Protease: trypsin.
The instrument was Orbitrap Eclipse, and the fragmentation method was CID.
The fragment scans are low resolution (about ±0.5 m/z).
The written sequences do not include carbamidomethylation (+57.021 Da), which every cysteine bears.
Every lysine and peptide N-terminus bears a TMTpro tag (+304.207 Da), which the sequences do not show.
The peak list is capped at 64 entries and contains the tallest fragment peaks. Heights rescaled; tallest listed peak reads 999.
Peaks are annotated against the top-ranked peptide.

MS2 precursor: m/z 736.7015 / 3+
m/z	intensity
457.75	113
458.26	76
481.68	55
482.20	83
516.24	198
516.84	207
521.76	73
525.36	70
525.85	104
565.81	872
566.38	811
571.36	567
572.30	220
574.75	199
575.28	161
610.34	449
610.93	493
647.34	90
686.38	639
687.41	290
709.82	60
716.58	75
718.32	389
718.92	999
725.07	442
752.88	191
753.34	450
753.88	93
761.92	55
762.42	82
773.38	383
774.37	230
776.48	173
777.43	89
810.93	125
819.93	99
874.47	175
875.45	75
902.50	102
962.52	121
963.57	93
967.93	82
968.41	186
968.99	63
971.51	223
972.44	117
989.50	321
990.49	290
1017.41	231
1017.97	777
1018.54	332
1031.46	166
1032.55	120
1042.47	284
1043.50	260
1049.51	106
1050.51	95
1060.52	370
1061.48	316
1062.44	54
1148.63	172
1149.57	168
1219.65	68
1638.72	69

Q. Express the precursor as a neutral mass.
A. The calculation (m/z − 1.00728) × 3 returns 2207.083 Da.

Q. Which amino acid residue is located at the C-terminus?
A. Arginine, written R.

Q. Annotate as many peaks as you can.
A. 571.36 y5 | 686.38 y6 | 773.38 y7 | 874.47 y8 | 989.50 y9 | 1060.52 y10 | 647.34 b3 | 776.48 b4 | 962.52 b5 | 1049.51 b6 | 525.36 b6^2+ | 1148.63 b7 | 1219.65 b8 | 610.34 b8^2+ | 718.32 b10^2+ | 761.92 b11^2+ | 968.41 b15^2+ | 1017.97 b16^2+ | 971.51 y9-H2O | 1042.47 y10-H2O | 521.76 y10-H2O^2+ | 1031.46 b6-H2O | 752.88 b11-H2O^2+ | 572.30 y5 iso1 | 687.41 y6 iso1 | 774.37 y7 iso1 | 777.43 b4 iso1 | 875.45 y8 iso1 | 963.57 b5 iso1 | 972.44 y9-H2O iso1 | 1032.55 b6-H2O iso1 | 1061.48 y10 iso1

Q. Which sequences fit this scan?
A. WGVEWSVADTSDPEAVR
Confidence in the match: very high, 99%